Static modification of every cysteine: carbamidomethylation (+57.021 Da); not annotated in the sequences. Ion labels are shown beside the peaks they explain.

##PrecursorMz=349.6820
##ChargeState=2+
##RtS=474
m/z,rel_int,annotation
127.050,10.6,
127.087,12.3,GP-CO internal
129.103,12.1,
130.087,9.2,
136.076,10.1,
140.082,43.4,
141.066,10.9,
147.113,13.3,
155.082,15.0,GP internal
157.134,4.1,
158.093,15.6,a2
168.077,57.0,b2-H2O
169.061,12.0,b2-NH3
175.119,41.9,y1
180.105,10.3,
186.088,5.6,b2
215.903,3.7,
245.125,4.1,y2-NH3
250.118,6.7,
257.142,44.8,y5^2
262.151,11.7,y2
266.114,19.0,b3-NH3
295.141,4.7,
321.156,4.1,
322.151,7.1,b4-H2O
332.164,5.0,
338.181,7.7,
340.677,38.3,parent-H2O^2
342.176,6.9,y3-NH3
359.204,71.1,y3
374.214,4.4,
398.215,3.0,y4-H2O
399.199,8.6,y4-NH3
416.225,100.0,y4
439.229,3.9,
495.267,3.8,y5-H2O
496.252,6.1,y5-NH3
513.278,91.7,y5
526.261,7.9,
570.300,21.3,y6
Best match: QGPGPSR [confident]
Mass error: -1.8 ppm
Matched intensity: 78%
Bond coverage: 6 of 6
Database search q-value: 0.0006
Protein match: Keratin, type I cytoskeletal 19 (Krt19, P19001)
Taxon: Mus musculus
Stretches of unproven order: none

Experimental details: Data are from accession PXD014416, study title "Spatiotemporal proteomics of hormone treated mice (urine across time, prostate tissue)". The sample material stems from Mus musculus. Sample conditions: material: prostate; treatment: untreated; time: 8 weeks. enzyme=trypsin. Spectra from Q Exactive, fragmentation method HCD.